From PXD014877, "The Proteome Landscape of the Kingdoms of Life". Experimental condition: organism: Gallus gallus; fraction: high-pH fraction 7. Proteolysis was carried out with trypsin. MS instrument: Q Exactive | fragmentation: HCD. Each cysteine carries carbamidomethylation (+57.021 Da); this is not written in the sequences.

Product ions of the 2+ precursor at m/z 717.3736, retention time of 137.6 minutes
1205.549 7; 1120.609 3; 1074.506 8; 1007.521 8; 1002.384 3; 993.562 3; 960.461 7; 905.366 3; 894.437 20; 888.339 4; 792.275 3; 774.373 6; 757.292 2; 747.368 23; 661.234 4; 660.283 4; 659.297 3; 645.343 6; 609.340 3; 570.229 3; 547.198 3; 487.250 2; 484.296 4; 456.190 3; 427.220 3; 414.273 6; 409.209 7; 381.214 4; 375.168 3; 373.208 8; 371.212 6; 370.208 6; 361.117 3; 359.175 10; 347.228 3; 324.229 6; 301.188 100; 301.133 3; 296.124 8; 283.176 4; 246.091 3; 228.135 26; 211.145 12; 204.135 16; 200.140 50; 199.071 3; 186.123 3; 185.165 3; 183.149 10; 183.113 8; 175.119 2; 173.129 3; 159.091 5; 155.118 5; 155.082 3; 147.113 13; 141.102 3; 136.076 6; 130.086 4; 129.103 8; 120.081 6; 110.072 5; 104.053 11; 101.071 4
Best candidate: ESPLLFPYNPEK
Confidence: 0.90
Modifications: none
Elemental formula: C68H100N14O20
Calculated monoisotopic mass: 1432.7238 Da
Bonds covered: 7 of 11
Source protein: Anaphase-promoting complex subunit 4 (ANAPC4, A0A8V0Y778)
Residues: 542-553
Explained peaks: 120.08 (Imm-F) | 129.10 (y1-18) | 130.09 (y1-17) | 136.08 (Imm-Y) | 147.11 (y1) | 199.07 (b2-18) | 296.12 (b3-18) | 324.23 (int PLL) | 373.21 (y3) | 375.17 (int PYN) | 409.21 (b4-18) | 427.22 (b4) | 487.25 (y4) | 747.37 (y6) | 894.44 (y7) | 1007.52 (y8) | 1120.61 (y9)
Apparently also in the isolation window: NLMNWECAIPGK (2+), giving 204.14 (y2) | 228.14 (b2) | 301.19 (y3) | 359.18 (b3) | 414.27 (y4) | 645.34 (y6) | 659.30 (b5) | 960.46 (y8) | 1074.51 (y9) | 1205.55 (y10)